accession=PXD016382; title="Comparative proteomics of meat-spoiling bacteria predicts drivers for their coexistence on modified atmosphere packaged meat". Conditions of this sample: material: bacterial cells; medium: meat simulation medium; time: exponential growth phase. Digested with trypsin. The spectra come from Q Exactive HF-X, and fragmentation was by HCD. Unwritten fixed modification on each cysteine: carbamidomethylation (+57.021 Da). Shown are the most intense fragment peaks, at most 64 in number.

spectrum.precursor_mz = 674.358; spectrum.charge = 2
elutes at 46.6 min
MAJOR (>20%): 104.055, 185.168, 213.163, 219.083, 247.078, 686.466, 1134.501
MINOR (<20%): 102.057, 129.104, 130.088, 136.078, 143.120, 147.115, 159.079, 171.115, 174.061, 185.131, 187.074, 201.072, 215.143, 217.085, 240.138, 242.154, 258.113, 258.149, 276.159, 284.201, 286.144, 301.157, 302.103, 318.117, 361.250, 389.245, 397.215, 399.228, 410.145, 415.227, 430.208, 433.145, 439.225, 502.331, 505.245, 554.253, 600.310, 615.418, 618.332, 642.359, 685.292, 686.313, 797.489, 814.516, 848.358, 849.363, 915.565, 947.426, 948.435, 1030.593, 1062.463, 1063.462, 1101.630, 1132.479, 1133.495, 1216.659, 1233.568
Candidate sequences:
1. MDADTQALLIEK - near certain, 99%
Calculated mass: 1346.6752 Da
Explained intensity: 43%
Bonds covered: 10 of 11
Protein match: BMC domain-containing protein (BTBSAS_20040, A0A1D2K2J0)
Location: 80-91
Observed mass: 1346.701 Da
Residues whose order the peaks leave open: Q6-A7
Annotation:
ion	m/z
y1	147.115
y2	276.159
y3	389.245
y4	502.331
y5	615.418
y7	814.516
y8	915.565
y9	1030.593
y10	1101.630
y11	1216.659
b2	247.078
b3	318.117
b4	433.145
y1-H2O	129.104
y1-NH3	130.088
y2-H2O	258.149
y7-NH3	797.489
a2	219.083
int TQA	301.157
int DAD	302.103
E immonium	102.057
M immonium	104.055
Likely also present: LVADVYMDYEK (2+), giving b2 213.163, b3 284.201, b4 399.228, y3 439.225, y4 554.253, y5 685.292, y6 848.358, y7 947.426, y8 1062.463, y9 1133.495